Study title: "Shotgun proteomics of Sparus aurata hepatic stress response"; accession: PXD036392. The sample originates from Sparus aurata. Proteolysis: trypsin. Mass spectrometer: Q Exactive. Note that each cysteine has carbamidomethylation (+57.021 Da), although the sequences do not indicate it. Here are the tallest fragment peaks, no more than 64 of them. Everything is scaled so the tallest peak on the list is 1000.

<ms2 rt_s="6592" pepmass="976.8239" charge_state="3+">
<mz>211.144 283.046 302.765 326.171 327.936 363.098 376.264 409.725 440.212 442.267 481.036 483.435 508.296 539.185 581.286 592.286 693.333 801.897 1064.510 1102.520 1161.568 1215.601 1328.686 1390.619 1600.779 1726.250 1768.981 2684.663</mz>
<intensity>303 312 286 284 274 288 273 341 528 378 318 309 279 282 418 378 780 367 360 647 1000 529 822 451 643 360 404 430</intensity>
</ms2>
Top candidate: KMGLSNQDEVLLPLDNPSGNITGTVCR - fairly high, 90%
Formula: C122H206N36O43S2
Calculated monoisotopic mass: 2927.4481 Da
Bonds covered: 7 of 26
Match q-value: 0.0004
Annotation: 211.144 internal-LP | 326.171 internal-PLD | 440.212 internal-PLDN | 581.286 y11++ | 592.286 y5+ | 693.333 y6+ | 1064.510 y10+ | 1102.520 b10+ | 1161.568 y11+ | 1215.601 b11+ | 1328.686 b12+ | 1600.779 y15+